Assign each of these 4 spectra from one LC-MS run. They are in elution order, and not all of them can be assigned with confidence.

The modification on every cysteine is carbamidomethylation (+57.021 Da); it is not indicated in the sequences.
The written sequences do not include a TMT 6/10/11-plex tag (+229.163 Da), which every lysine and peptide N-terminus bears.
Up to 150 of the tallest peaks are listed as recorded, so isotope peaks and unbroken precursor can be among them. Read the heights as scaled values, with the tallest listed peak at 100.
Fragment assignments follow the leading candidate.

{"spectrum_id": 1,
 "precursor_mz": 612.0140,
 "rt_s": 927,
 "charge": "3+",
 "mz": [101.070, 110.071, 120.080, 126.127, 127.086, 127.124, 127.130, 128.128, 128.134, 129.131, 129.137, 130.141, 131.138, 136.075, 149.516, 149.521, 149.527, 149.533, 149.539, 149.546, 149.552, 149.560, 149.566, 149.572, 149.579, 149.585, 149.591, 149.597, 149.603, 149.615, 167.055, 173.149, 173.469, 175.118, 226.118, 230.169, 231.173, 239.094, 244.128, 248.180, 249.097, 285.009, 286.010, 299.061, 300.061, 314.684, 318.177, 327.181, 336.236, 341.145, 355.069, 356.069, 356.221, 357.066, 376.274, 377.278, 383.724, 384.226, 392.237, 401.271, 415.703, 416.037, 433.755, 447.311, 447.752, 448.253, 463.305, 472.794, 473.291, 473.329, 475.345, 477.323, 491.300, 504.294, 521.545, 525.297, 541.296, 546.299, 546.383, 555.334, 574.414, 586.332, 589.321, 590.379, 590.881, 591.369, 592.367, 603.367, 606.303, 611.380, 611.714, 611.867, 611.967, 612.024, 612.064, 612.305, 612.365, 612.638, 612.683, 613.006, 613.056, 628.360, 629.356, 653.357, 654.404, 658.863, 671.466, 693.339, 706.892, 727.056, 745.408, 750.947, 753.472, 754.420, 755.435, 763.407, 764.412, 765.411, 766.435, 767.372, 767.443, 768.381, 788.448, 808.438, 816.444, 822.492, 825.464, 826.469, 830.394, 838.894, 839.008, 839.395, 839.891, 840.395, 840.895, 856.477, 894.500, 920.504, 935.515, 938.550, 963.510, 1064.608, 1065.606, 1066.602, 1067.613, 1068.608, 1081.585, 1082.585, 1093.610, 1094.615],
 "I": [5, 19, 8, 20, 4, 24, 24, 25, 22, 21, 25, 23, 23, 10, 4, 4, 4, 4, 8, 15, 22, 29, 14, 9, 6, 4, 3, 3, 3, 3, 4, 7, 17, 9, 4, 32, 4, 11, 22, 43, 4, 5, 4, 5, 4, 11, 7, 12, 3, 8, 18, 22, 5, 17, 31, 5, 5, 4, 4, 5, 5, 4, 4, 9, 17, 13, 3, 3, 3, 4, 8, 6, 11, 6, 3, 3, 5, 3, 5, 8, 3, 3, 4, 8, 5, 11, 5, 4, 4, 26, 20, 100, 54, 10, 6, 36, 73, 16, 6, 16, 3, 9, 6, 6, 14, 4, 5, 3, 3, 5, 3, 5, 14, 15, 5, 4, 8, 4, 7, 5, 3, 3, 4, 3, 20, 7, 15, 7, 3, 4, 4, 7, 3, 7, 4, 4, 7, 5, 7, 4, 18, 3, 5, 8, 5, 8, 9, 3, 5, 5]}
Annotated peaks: 101.070 immonium Q, 110.071 immonium H, 126.127 tag reporter, 127.124 tag reporter, 127.130 tag reporter, 128.128 tag reporter, 128.134 tag reporter, 129.131 tag reporter, 129.137 tag reporter, 130.141 tag reporter, 131.138 tag reporter, 136.075 immonium Y, 230.169 whole tag, 231.173 whole tag M+1, 318.177 b4-H2O++, 327.181 b4++, 376.274 y1, 377.278 y1 M+1, 383.724 b5++, 384.226 b5++ M+1, 447.752 b6++, 448.253 b6++ M+1, 477.323 y2, 504.294 b7++, 525.297 b3, 591.369 y3, 592.367 y3 M+1, 653.357 b4, 754.420 y4, 766.435 b5, 767.443 b5 M+1, 808.438 y5-NH3, 825.464 y5, 826.469 y5 M+1, 894.500 b6, 938.550 y6, 1066.602 y7, 1067.613 y7 M+1, 1068.608 y7 M+2
Peptide candidates:
1) GHTQLQIAYNTK as its M+2 isotope	90%
Elemental formula: C76[13C]8H136N20[15N]2O23
Explained intensity: 31%
From protein: Transcription initiation factor TFIID subunit 2 (CTHT_0067030, G0SGN9)
Residues whose order the peaks leave open: G1-T3

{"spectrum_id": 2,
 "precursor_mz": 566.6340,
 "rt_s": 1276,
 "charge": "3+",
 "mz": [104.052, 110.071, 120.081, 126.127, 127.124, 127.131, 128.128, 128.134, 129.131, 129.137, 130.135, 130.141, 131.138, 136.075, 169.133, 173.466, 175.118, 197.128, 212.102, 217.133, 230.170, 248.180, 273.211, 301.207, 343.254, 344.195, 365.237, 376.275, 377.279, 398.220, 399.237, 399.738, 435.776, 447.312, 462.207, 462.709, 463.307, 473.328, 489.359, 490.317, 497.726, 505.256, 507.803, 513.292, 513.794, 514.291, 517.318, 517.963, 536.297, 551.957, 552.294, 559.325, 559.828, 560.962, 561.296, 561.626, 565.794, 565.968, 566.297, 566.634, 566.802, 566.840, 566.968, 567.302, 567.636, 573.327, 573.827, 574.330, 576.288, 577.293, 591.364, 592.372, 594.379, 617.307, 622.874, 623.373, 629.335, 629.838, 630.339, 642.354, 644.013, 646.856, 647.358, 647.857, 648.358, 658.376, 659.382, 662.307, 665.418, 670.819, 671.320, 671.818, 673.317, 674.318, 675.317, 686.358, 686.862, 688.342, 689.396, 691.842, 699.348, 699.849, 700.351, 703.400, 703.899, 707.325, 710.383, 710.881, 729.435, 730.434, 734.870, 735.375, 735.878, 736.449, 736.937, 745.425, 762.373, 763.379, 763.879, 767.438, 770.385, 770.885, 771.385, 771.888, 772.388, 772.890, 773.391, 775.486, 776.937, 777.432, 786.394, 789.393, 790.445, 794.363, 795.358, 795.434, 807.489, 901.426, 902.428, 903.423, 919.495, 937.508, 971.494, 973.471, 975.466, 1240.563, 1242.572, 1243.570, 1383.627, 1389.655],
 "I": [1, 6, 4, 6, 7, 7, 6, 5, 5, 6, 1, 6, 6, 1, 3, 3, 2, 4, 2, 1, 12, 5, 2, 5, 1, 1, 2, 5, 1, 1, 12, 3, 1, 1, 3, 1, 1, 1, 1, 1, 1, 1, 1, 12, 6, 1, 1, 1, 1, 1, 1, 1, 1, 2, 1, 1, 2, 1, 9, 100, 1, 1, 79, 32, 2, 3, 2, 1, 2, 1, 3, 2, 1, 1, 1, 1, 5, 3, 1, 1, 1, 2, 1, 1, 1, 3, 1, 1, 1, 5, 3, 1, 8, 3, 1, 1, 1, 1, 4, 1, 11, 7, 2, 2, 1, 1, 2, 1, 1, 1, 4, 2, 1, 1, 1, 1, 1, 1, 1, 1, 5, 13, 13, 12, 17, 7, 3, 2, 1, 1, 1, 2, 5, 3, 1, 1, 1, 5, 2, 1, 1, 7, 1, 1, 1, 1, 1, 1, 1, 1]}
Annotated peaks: 126.127 tag reporter, 127.124 tag reporter, 127.131 tag reporter, 128.128 tag reporter, 128.134 tag reporter, 129.131 tag reporter, 129.137 tag reporter, 130.135 tag reporter, 130.141 tag reporter, 131.138 tag reporter, 230.170 whole tag, 273.211 a1, 301.207 b1, 376.275 y1, 377.279 y1 M+1, 490.317 y2, 513.292 y7++, 513.794 y7++ M+1, 514.291 y7++ M+2, 560.962 p-NH3+++, 561.296 p-NH3+++ M+1, 561.626 p-NH3+++ M+2, 566.634 p+++, 566.968 p+++ M+1, 567.302 p+++ M+2, 567.636 p+++ M+3, 591.364 y3, 592.372 y3 M+1, 673.317 b4, 674.318 b4 M+1, 675.317 b4 M+2, 699.348 y10++, 699.849 y10++ M+1, 700.351 y10++ M+2, 775.486 y5, 786.394 b5
Peptide candidates:
1) APCDLDAITNK + a sodium ion in place of a proton (+21.982 Da) (site open)	90%
From protein: asparagine--tRNA ligase (CTHT_0069950, G0SHG6)

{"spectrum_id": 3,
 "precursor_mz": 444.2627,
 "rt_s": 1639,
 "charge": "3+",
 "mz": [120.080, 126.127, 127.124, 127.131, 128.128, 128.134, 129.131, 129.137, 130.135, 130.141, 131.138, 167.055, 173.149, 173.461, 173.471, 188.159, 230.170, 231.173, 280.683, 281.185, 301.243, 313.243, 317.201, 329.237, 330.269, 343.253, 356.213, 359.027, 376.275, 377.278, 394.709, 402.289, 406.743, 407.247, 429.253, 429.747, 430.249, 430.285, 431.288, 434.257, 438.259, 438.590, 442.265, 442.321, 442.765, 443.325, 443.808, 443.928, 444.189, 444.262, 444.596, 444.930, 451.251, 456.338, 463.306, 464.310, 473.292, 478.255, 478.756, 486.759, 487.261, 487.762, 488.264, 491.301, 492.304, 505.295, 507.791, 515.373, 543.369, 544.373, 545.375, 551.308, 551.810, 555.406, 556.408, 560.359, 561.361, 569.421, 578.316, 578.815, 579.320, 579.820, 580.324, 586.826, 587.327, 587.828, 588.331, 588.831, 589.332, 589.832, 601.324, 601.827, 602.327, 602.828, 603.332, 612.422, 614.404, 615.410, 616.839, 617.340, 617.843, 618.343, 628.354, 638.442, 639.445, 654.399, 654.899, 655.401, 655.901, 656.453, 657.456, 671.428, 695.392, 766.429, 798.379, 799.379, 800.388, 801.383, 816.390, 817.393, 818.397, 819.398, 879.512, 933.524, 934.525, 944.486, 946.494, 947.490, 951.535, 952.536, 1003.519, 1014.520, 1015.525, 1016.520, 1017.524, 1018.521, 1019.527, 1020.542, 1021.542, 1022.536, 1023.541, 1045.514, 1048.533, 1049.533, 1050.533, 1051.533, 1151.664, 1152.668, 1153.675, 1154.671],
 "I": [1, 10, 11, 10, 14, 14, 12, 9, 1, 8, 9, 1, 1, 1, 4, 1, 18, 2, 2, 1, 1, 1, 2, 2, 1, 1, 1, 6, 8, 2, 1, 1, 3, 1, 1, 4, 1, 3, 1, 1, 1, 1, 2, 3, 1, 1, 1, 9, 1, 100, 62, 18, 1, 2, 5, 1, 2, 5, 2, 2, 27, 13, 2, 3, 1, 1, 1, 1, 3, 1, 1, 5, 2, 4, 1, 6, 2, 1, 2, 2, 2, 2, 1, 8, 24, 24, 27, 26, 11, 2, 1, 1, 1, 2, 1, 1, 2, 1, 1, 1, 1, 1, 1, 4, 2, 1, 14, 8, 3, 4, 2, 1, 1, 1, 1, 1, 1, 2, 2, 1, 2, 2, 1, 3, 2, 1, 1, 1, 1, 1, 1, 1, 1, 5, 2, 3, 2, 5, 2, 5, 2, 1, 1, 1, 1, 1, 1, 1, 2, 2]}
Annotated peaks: 120.080 immonium F, 126.127 tag reporter, 127.124 tag reporter, 127.131 tag reporter, 128.128 tag reporter, 128.134 tag reporter, 129.131 tag reporter, 129.137 tag reporter, 130.135 tag reporter, 130.141 tag reporter, 131.138 tag reporter, 230.170 whole tag, 231.173 whole tag M+1, 317.201 b1, 376.275 y1, 377.278 y1 M+1, 394.709 y5++, 402.289 a2, 430.285 b2, 431.288 b2 M+1, 438.259 p-H2O+++, 438.590 p-H2O+++ M+1, 444.262 p+++, 444.596 p+++ M+1, 444.930 p+++ M+2, 451.251 y6++, 507.791 y7++, 515.373 a3, 543.369 b3, 544.373 b3 M+1, 545.375 b3 M+2, 614.404 b4, 615.410 b4 M+1, 671.428 b5
Peptide candidates:
1) SLLAGFDK plus a sodium ion in place of a proton (+21.982 Da), site not determined	40%

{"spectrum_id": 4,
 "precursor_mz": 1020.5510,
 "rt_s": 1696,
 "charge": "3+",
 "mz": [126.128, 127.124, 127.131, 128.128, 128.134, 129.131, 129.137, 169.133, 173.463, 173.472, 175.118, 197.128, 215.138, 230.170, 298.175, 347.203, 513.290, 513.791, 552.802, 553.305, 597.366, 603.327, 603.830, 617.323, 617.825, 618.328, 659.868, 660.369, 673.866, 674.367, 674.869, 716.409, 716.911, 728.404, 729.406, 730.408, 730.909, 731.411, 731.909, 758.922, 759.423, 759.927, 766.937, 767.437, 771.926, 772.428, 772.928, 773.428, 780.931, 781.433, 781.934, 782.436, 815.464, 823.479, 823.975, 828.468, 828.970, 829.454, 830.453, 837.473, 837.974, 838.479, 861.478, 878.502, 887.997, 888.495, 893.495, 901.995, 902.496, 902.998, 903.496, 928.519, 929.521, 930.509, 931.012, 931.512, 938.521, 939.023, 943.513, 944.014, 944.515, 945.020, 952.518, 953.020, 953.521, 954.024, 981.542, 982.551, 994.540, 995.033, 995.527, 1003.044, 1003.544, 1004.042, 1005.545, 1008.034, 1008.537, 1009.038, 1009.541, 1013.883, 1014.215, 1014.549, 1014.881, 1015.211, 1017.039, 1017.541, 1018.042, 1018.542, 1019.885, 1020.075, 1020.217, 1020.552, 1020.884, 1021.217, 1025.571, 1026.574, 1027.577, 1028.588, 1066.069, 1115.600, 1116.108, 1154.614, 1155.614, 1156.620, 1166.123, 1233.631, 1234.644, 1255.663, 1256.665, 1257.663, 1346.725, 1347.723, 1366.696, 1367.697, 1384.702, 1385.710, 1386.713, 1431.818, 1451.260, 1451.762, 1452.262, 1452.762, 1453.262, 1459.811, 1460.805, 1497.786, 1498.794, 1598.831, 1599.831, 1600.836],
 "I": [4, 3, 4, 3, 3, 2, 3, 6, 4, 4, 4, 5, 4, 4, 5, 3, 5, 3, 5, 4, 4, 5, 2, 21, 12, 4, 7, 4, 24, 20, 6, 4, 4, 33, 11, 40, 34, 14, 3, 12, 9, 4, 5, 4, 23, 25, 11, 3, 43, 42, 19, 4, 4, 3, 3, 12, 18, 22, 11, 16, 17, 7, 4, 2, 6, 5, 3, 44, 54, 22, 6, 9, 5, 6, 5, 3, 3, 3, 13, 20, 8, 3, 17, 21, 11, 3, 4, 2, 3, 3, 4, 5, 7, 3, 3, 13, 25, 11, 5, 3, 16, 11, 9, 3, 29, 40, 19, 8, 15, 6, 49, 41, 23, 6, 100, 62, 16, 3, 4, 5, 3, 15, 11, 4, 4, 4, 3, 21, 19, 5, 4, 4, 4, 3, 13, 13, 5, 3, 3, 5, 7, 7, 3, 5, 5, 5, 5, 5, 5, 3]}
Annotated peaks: 126.128 tag reporter, 127.124 tag reporter, 127.131 tag reporter, 128.128 tag reporter, 128.134 tag reporter, 129.131 tag reporter, 129.137 tag reporter, 169.133 int. PV-CO, 175.118 y1, 197.128 int. PV, 215.138 int. LT, 230.170 whole tag, 298.175 int. PVT, 347.203 y3, 513.290 y10++, 513.791 y10++ M+1, 552.802 b9++, 553.305 b9++ M+1, 597.366 b4, 617.323 b10++, 617.825 b10++ M+1, 618.328 b10++ M+2, 673.866 b11++, 674.367 b11++ M+1, 674.869 b11++ M+2, 728.404 y7, 729.406 y7 M+1, 730.408 b12++, 730.909 b12++ M+1, 731.411 b12++ M+2, 731.909 b12++ M+3, 771.926 b13-H2O++, 772.428 b13-H2O++ M+1, 772.928 b13-H2O++ M+2, 773.428 b13-H2O++ M+3, 780.931 b13++, 781.433 b13++ M+1, 781.934 b13++ M+2, 782.436 b13++ M+3, 828.468 b14-H2O++, 828.970 b14-H2O++ M+1, 829.454 y8, 830.453 y8 M+1, 837.473 b14++, 837.974 b14++ M+1, 838.479 b14++ M+2, 861.478 b7-NH3, 878.502 b7, 901.995 b15++, 902.496 b15++ M+1, 902.998 b15++ M+2, 903.496 b15++ M+3, 928.519 y9, 929.521 y9 M+1, 943.513 b16-H2O++, 944.014 b16-H2O++ M+1, 944.515 b16-H2O++ M+2, 945.020 b16-H2O++ M+3, 952.518 b16++, 953.020 b16++ M+1, 953.521 b16++ M+2, 954.024 b16++ M+3, 1008.034 b17-H2O++, 1008.537 y10-NH3, 1009.541 y10-NH3 M+1, 1013.883 p-H2O+++, 1014.215 p-NH3+++, 1014.549 p-NH3+++ M+1, 1014.881 p-NH3+++ M+2, 1015.211 p-NH3+++ M+3, 1017.039 b17++, 1017.541 b17++ M+1, 1018.042 b17++ M+2, 1018.542 b17++ M+3, 1019.885 p+++, 1020.217 p+++ M+1, 1020.552 p+++ M+2, 1020.884 p+++ M+3, 1025.571 y10, 1026.574 y10 M+1, 1027.577 y10 M+2, 1028.588 y10 M+3, 1154.614 y11, 1155.614 y11 M+1, 1156.620 y11 M+2, 1233.631 b10, 1234.644 b10 M+1, 1255.663 y12, 1256.665 y12 M+1, 1257.663 y12 M+2, 1346.725 b11, 1347.723 b11 M+1, 1366.696 y13-H2O, 1367.697 y13-H2O M+1, 1384.702 y13, 1385.710 y13 M+1, 1386.713 y13 M+2, 1431.818 a12, 1459.811 b12, 1460.805 b12 M+1, 1497.786 y14, 1498.794 y14 M+1, 1598.831 y15, 1599.831 y15 M+1, 1600.836 y15 M+2
Peptide candidates:
1) GGPRPPSPEELLTLETEPVTPANVATR as its M+2 isotope	99%
Elemental formula: C131[13C]4H222N35[15N]O44
Explained intensity: 87%
From protein: Ribosomal protein S8-like protein (CTHT_0055170, G0SBX8)
Residues whose order the peaks leave open: G1-R4, P5-S7, P8-E9, P21-V24, A25-T26

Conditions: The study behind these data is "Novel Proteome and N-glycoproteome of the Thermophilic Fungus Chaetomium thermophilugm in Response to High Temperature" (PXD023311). The sample was taken from Thermochaetoides thermophila. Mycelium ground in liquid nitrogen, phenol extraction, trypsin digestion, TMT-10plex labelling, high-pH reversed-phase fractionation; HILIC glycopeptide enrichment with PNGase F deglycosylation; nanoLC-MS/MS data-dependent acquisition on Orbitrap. Conditions of this sample: strain: CGMCC 3.17990; material: mycelium; medium: CCM medium; time: 3 days growth; temperature: 30, 50 and 55 °C mixed in one TMT set; fraction: 17. Protein digestion was performed with trypsin. Run on Q Exactive Plus, fragmented with HCD.